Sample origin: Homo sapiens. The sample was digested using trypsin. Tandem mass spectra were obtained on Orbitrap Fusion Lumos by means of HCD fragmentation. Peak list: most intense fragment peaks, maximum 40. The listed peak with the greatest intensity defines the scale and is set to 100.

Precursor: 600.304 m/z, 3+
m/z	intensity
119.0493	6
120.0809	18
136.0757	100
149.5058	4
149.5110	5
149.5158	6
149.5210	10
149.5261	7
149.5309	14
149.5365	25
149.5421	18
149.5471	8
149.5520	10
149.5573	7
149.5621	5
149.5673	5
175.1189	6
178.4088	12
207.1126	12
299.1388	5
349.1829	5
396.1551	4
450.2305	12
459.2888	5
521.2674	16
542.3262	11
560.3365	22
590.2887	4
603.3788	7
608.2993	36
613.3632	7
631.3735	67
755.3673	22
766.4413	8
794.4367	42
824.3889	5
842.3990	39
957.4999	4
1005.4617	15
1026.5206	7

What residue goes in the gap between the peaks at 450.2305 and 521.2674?
Gap of 71.0369 observed, consistent with residue mass 71.0371 for alanine (A).

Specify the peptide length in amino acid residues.
Residue count: 14.

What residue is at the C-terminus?
Arginine, R.

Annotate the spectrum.
y1 (175.1189); y3 (349.1829); y4 (450.2305); y5 (521.2674); y6 (608.2993); y7 (755.3673); y8 (842.3990); y9 (1005.4617); b2 (459.2888); b3 (560.3365); b4 (631.3735); b5 (794.4367); b6 (957.4999); y6-H2O (590.2887); y8-H2O (824.3889); b3-H2O (542.3262); b4-H2O (613.3632); b7-H2O (1026.5206); a4 (603.3788); a5 (766.4413); imm. F (120.0809); imm. Y (136.0757)

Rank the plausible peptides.
1) [+304.2071]-PGTAYYSFSATSSR, 0.99

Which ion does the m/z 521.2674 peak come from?
m/z 521.2674: y5, the last 5 residues (ATSSR), charge 1+.

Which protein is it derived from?
Transcription factor 12 (TCF12, Q99081), residues 152 to 165.